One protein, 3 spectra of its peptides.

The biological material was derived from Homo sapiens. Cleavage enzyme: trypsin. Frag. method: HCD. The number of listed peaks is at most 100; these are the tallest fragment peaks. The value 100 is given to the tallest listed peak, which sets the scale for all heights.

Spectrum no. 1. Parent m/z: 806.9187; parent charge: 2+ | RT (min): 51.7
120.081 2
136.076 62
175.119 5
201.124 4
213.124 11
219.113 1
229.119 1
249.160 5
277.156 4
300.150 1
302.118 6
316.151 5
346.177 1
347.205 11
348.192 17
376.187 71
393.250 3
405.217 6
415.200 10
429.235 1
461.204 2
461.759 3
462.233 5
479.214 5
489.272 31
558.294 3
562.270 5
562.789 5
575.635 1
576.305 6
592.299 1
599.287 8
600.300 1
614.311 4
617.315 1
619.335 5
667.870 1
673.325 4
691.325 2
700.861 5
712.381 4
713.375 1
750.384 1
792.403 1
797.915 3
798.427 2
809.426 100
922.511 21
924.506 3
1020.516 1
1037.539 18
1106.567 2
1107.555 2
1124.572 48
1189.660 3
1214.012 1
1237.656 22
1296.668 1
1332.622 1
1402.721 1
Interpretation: (ac)-GLYLSDIPLHDATR - 0.99
Interpreted peaks:
809.43	y7
376.19	b3
136.08	immonium Y
1124.57	y10
489.27	b4
1237.66	y11
922.51	y8
1037.54	y9
348.19	a3
213.12	b2
347.21	y3
599.29	y5
576.31	b5
405.22	y7^2
619.34	y11^2
249.16	LY-28 internal
562.79	y10^2
175.12	y1
462.23	y4
479.21	YLSD internal
700.86	y12^2
316.15	LSD internal
712.38	y6
277.16	LY internal
201.12	LS internal
673.33	b6-18
461.76	y8^2
558.29	b5-18
797.92	precursor-18^2
691.33	b6
1106.57	y10-18
229.12	DI internal
792.40	y7-17
1020.52	y9-17
429.24	LSDI internal

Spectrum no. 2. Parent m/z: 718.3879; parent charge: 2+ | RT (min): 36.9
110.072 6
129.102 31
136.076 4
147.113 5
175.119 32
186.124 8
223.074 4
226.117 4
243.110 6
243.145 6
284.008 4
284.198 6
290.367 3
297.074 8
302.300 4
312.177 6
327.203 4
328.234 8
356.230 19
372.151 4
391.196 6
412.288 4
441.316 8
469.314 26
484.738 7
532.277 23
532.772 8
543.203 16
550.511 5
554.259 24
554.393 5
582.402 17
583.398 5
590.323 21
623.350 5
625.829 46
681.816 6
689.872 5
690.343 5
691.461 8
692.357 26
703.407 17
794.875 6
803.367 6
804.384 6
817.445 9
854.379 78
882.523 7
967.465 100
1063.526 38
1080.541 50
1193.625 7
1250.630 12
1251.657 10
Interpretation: GKGLILHYYSER - 0.99
Interpreted peaks:
967.47	y7
854.38	y6
1080.54	y8
625.83	y10^2
1063.53	y8-17
175.12	y1
469.31	b5
554.26	y4
356.23	b4
582.40	b6
186.12	b2
441.32	a5
328.23	a4
882.52	b8
1193.63	y9
284.20	GLI internal
391.20	y3
110.07	immonium H
243.15	b3
689.87	y11^2
136.08	immonium Y
226.12	b3-17

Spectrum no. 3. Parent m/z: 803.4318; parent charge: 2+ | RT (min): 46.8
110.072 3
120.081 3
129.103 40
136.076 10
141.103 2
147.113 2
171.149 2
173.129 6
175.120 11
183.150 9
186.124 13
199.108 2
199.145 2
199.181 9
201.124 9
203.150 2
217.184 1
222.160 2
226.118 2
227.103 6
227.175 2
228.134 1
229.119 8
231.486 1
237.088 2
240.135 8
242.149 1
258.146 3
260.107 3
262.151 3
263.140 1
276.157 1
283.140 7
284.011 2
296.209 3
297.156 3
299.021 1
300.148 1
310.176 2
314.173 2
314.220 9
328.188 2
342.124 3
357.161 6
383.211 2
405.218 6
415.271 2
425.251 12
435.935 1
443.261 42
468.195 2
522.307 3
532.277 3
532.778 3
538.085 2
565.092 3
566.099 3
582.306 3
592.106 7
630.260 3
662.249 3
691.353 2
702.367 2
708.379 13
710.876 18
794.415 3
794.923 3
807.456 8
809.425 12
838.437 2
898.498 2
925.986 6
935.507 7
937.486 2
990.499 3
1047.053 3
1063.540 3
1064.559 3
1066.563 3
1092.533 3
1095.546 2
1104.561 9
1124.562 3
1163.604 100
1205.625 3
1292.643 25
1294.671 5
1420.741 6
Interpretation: GKKEPMQVWFLSR - 0.99
Interpreted peaks:
1163.60	y9
443.26	b4
1292.64	y10
710.88	y11^2
708.38	y5
186.12	b2
425.25	b4-18
175.12	y1
314.22	b3
201.12	LS internal
807.46	y6
240.14	KE-18 internal
935.51	y7
227.10	EP internal
173.13	LS-28 internal
1420.74	y11
357.16	PMQ internal
794.92	precursor-17^2
296.21	b3-18
522.31	y4
1066.56	y8
262.15	y2
258.15	KE internal
120.08	immonium F
582.31	y9^2
260.11	MQ internal
702.37	y11-17^2
691.35	y5-17
199.11	EP-28 internal
228.13	QV internal

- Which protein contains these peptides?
  Guanylate cyclase soluble subunit beta-1 (GUCY1B1, Q02153).

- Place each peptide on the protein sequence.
  GKGLILHYYSER (128-139), GLYLSDIPLHDATR (337-350), GKKEPMQVWFLSR (594-606).

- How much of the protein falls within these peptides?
  6% coverage, from 39 of 619 residues.